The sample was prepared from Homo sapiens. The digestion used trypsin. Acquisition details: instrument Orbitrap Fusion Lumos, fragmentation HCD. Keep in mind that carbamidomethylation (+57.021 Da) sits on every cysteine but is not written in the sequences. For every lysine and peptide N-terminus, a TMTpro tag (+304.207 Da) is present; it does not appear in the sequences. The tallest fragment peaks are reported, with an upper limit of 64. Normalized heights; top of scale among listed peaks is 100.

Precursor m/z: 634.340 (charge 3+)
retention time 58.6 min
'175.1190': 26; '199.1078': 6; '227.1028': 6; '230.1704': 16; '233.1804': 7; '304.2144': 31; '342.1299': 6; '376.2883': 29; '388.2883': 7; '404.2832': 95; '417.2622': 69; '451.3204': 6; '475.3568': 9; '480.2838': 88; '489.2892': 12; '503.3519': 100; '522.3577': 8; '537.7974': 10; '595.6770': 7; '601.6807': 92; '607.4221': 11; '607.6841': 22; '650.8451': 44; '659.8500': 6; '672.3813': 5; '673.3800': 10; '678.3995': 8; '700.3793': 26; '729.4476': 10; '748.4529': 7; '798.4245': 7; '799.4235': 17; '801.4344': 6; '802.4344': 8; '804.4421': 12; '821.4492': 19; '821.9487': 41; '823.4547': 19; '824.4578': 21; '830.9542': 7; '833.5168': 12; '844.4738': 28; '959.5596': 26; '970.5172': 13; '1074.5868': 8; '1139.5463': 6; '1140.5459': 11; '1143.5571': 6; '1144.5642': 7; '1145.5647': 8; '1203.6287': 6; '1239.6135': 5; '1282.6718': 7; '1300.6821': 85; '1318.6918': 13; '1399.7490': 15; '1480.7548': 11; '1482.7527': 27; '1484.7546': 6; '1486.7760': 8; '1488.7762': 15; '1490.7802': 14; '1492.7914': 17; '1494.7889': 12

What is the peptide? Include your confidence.
VVPEDGS[Phospho]PEKR [0.99]

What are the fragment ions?
  175.1190 y1
  199.1078 internal PE-CO
  227.1028 internal PE
  304.2144 y2^2
  342.1299 internal PED
  376.2883 a1
  404.2832 b1
  417.2622 y4^2
  475.3568 a2
  480.2838 y6-H3PO4^2
  503.3519 b2
  537.7974 y7-H3PO4^2
  601.6807 p-H3PO4^3
  607.4221 y2
  650.8451 y9-H3PO4^2
  700.3793 y10-H3PO4^2
  729.4476 b4
  833.5168 y4
  844.4738 b5
  959.5596 y6-H3PO4
  970.5172 b7-H3PO4
  1074.5868 y7-H3PO4
  1203.6287 y8-H3PO4
  1300.6821 y9-H3PO4
  1399.7490 y10-H3PO4

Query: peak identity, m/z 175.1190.
The peak at m/z 175.1190 is assigned to y1, which represents the last residue (R), charge 1+.

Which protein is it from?
A-kinase anchor protein 17A (AKAP17A, Q02040), residues 531 to 541.

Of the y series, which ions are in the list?
y1, y2 and y4.

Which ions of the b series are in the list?
b1, b2, b4 and b5.